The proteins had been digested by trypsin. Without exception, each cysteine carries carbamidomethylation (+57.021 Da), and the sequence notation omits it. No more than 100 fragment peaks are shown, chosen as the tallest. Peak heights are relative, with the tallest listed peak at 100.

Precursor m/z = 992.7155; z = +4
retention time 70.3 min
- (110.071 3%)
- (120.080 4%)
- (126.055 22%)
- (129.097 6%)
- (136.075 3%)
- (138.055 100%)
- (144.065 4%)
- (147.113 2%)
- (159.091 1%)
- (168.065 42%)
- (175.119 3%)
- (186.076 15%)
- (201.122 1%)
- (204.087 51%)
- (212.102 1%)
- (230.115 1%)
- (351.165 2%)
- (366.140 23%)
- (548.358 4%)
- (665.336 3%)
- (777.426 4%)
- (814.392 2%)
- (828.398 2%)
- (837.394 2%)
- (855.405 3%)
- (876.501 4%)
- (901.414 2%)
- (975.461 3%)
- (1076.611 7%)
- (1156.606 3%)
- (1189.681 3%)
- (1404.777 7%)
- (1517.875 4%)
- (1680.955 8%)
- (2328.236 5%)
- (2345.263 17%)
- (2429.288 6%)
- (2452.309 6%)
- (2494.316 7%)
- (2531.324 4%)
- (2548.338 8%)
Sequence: N[+1622.5816]QTHAIYINTLSLVNDFIIR (probable)
Matched intensity: 81%; Cleavages seen: 9 of 19; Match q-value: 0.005; Measured neutral mass: 3966.833 Da; Order taken from the database: N1-I6, N9-T10, S12-L13, N15-D16, F17-I19
Peak labels:
110.071 → Imm-H
120.080 → Imm-F
136.075 → Imm-Y
138.055 → ox HexNAc fragment
144.065 → ox HexNAc fragment
168.065 → ox HexNAc-2H2O
175.119 → y(1)
186.076 → ox HexNAc-H2O
201.122 → LS internal
204.087 → ox HexNAc
212.102 → QT-H2O internal
230.115 → QT internal
366.140 → ox HexHexNAc
548.358 → y(4)
665.336 → b(6)
777.426 → y(6)
828.398 → b(7)
876.501 → y(7)
1076.611 → y(9)
1189.681 → y(10)
1404.777 → y(12)
1517.875 → y(13)
1680.955 → y(14)
2345.263 → Y0
2548.338 → Y1